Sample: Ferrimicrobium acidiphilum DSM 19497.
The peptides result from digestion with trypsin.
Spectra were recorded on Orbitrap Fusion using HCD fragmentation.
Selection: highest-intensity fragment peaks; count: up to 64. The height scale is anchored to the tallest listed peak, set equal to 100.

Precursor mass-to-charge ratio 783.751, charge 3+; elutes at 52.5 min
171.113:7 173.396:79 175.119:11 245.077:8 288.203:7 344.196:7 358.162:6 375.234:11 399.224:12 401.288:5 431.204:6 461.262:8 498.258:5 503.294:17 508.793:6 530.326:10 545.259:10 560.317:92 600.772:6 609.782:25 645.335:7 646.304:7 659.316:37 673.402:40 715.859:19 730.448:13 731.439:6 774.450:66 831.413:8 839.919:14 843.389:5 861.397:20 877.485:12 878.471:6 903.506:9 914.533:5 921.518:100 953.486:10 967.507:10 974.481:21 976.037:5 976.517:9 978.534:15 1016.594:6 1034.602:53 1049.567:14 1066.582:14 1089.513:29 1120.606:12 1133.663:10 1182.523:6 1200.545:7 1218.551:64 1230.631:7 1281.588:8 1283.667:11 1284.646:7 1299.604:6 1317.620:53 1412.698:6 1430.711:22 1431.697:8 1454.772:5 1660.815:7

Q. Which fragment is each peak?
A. b2 (171.113); y1 (175.119); y2 (288.203); b4 (399.224); y3 (401.288); y4 (530.326); y6 (730.448); y7 (877.485); b9-H2O (878.471); y8-CH4SO (914.533); b10 (953.486); y18-NH3 2+ (967.507); y8 (978.534); y9 (1049.567); b11 (1066.582); y10 (1120.606); y11 (1283.667)

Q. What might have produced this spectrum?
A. VALDPATLDGIYAATM(ox)SIELLR
Conf.: confident
Alternatives: -
Probable co-eluting peptide: PASTSTTSGALDEVLFTLGQSLR (3+), giving y3 (375.234); y4 (503.294); b6 (545.259); y5 (560.317); b7 (646.304); y6 (673.402); y7 (774.450); b10 (861.397); y8 (921.518); b11 (974.481); y9 (1034.602); b12 (1089.513); y10 (1133.663); b13 (1218.551); b14 (1317.620); b15 (1430.711)